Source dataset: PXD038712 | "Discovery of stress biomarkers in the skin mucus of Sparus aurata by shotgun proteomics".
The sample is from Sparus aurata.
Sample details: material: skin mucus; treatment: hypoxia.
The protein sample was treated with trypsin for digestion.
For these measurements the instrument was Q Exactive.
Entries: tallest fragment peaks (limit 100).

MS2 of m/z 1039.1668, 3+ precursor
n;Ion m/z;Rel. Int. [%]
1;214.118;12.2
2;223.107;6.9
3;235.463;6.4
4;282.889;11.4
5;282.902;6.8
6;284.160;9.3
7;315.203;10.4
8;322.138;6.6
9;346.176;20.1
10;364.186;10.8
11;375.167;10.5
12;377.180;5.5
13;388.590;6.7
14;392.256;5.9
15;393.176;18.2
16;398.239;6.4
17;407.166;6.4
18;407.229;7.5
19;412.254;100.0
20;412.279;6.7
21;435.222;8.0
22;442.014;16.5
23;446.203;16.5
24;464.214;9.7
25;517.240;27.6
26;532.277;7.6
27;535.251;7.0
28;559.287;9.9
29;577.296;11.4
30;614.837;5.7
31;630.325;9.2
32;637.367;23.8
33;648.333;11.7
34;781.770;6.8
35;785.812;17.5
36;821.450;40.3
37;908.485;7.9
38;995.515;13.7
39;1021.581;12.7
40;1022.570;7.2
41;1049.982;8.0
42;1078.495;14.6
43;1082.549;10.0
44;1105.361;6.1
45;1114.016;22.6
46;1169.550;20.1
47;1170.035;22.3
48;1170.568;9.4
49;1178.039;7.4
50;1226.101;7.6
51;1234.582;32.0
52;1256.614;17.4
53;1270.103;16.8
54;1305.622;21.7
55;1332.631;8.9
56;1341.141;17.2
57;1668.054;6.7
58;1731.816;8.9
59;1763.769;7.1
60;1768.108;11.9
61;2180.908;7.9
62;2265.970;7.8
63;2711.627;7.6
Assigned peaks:
412.254 → y4
821.450 → y8
1234.582 → y26 2+
637.367 → y6
1114.016 → y24 2+
1305.622 → y28 2+
346.176 → b3-H2O
393.176 → SYAA internal
1256.614 → y13
1341.141 → y29 2+
1270.103 → y27 2+
1078.495 → y23 2+
995.515 → y10
214.118 → AAA internal
648.333 → b7
577.296 → b6
364.186 → b3
315.203 → y3
1082.549 → y11
559.287 → b6-H2O
630.325 → b7-H2O
1332.631 → y29-NH3 2+
435.222 → b4
1049.982 → y22 2+
908.485 → y9
407.229 → a4
1178.039 → y25 2+
322.138 → SYA internal
377.180 → YAAA internal
Peptide: LSYAAAALQAGGSSHTSSQASSSSSPSPQPPAK (99%)
PTMs: none
Formula: C130H207N39O50
Precursor error: -2.2 ppm
Bond coverage: 17 of 32
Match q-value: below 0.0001